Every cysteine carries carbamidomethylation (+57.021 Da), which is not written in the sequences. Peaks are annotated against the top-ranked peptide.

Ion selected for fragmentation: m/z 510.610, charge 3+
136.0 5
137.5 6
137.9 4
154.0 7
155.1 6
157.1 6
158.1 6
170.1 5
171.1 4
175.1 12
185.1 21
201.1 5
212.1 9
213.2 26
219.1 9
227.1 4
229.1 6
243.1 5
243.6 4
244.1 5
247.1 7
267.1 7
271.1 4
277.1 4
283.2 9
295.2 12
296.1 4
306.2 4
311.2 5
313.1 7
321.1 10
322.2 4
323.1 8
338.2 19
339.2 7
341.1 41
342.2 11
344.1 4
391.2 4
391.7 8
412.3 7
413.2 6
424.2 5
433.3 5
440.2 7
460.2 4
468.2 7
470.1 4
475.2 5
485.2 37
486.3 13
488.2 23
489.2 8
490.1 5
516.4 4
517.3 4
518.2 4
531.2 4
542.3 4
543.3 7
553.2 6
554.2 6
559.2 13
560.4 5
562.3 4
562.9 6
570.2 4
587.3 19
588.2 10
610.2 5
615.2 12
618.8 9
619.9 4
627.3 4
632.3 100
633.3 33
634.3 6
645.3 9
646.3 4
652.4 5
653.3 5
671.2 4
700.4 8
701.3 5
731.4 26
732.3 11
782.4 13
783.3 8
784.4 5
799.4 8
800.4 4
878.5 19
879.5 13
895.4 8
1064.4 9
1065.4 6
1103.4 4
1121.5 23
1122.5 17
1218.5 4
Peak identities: Y immonium at 136.0; y1 at 175.1; a2 at 185.1; b2 at 213.2; y2-NH3 at 321.1; y2 at 338.2; y3-NH3 at 468.2; y3 at 485.2; y3 isotope at 486.3; y4-NH3 at 615.2; y4 at 632.3; y4 isotope at 633.3; b7 at 652.4; y5 at 731.4; y5 isotope at 732.3; b8 at 799.4; b8 isotope at 800.4; y6 at 878.5; y6 isotope at 879.5; y8 at 1064.4; y8 isotope at 1065.4; y9 at 1121.5; y9 isotope at 1122.5; y10 at 1218.5
Assignment: VLVPGGEFVFFYR [high]
PTMs: none | Explained intensity: 46% | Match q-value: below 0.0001 | Order not fixed by the main ion series: V1-L2, G6-E7

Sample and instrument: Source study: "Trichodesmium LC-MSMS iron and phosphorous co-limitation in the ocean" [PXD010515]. The sample was taken from Trichodesmium erythraeum IMS101. Experimental condition: strain: IMS101. Protease: trypsin. Spectra were acquired on Orbitrap Fusion. MS2 resolution: low (0.5 m/z tolerance).